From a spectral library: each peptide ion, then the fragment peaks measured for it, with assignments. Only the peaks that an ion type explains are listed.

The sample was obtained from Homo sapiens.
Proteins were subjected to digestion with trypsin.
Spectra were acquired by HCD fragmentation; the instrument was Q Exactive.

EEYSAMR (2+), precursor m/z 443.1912
```text
102.055, 0.221 (a1)
136.075, 1.000 (Imm-Y)
158.092, 0.115 (y1-NH3)
175.118, 0.510 (y1)
231.096, 0.202 (a2)
241.081, 0.149 (b2-H2O)
306.159, 0.200 (y2)
377.194, 0.309 (y3)
464.226, 0.648 (y4)
627.290, 0.491 (y5)
```
Chance of being right: 99%

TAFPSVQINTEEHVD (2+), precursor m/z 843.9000
```text
110.071, 0.394 (Imm-H)
120.081, 1.000 (Imm-F)
173.092, 0.398 (b2)
185.091, 0.173 (internal-PS)
320.159, 0.115 (b3)
370.169, 0.126 (y3)
412.215, 0.130 (internal-PSVQ)
684.323, 0.764 (y12(2+))
757.857, 0.327 (y13(2+))
835.391, 0.139 (prec-NH3(2+))
956.425, 0.213 (y8)
1067.454, 0.106 (y9-NH3)
1084.488, 0.240 (y9)
1183.545, 0.102 (y10)
1270.567, 0.142 (y11)
1367.635, 0.454 (y12)
```
Chance of being right: 99%